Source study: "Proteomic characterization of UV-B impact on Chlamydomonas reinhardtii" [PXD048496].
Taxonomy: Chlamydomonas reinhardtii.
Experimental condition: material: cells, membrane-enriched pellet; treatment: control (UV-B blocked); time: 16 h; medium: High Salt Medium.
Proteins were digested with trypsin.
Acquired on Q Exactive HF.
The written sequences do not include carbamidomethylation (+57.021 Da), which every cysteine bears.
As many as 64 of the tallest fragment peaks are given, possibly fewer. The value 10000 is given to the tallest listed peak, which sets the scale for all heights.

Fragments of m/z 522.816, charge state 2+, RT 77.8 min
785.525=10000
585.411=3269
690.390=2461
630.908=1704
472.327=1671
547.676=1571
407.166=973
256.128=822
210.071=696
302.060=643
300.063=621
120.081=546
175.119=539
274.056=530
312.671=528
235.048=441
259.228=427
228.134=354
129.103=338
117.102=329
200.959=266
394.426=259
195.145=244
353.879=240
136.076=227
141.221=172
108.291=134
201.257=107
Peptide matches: {"VCSLLALLR": "98%"}
Mods: only the fixed ones | Monoisotopic mass: 1043.6161 Da | Matched intensity: 51% | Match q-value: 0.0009 | Protein: RING-type E3 ubiquitin transferase (CHLRE_09g389450v5, A0A2K3DDL6) | Position in protein: 41-49 | Taxon: Chlamydomonas reinhardtii | Residues whose order the peaks leave open: V1-C2, S3-L4, A6-L8
Fragment annotation: 785.525 = y7, 585.411 = y5, 472.327 = y4, 175.119 = y1